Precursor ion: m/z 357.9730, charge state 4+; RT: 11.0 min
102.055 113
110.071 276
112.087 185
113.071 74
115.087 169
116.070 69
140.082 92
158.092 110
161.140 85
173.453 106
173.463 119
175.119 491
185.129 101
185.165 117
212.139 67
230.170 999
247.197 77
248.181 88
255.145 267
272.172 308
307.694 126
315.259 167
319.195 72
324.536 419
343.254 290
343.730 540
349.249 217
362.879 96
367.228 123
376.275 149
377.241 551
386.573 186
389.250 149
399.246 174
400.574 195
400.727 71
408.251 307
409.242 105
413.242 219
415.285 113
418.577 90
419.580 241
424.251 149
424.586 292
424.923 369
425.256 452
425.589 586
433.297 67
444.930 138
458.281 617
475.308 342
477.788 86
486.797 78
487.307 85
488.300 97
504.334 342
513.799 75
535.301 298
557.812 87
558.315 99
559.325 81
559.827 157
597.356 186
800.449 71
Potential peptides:
#1 (+229.16)-IDREGK(+229.16)PR: 0.99
Modified residues: a TMT 6/10/11-plex tag on the N-terminus and a TMT 6/10/11-plex tag on K6 | Molecular formula: C56[13C]8H111N17[15N]2O17 | Precursor error: +1.0 ppm | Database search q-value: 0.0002 | Protein's organism: Homo sapiens
Assigned peaks:
102.055 113 imm(E)
110.071 276 n/a
112.087 185 imm(R-NH3)
113.071 74 n/a
115.087 169 n/a
116.070 69 n/a
140.082 92 n/a
158.092 110 y1-NH3
161.140 85 n/a
173.453 106 n/a
173.463 119 n/a
175.119 491 y1
185.129 101 n/a
185.165 117 n/a
212.139 67 n/a
230.170 999 cleaved tag
247.197 77 n/a
248.181 88 n/a
255.145 267 y2-NH3
272.172 308 y2
307.694 126 b3 2+
315.259 167 a1
319.195 72 n/a
324.536 419 y6 3+
343.254 290 b1
343.730 540 y4 2+
349.249 217 n/a
362.879 96 y7 3+
367.228 123 n/a
376.275 149 n/a
377.241 551 n/a
386.573 186 b6 3+
389.250 149 n/a
399.246 174 y5-H2O 2+
400.574 195 n/a
400.727 71 b5 2+
408.251 307 y5 2+
409.242 105 n/a
413.242 219 n/a
415.285 113 n/a
418.577 90 n/a
419.580 241 n/a
424.251 149 n/a
424.586 292 n/a
424.923 369 n/a
425.256 452 n/a
425.589 586 n/a
433.297 67 n/a
444.930 138 n/a
458.281 617 b2
475.308 342 n/a
477.788 86 y6-NH3 2+
486.797 78 n/a
487.307 85 n/a
488.300 97 n/a
504.334 342 n/a
513.799 75 n/a
535.301 298 y7-NH3 2+
557.812 87 n/a
558.315 99 n/a
559.325 81 n/a
559.827 157 n/a
597.356 186 b3-NH3
800.449 71 b5

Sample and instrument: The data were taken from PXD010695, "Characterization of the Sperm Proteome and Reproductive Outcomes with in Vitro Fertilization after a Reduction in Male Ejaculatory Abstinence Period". Taxonomy: Homo sapiens. Experimental condition: material: sperm from semen; clinical group: normal. The sample was digested using trypsin. How were the spectra acquired? On Orbitrap Fusion, using HCD.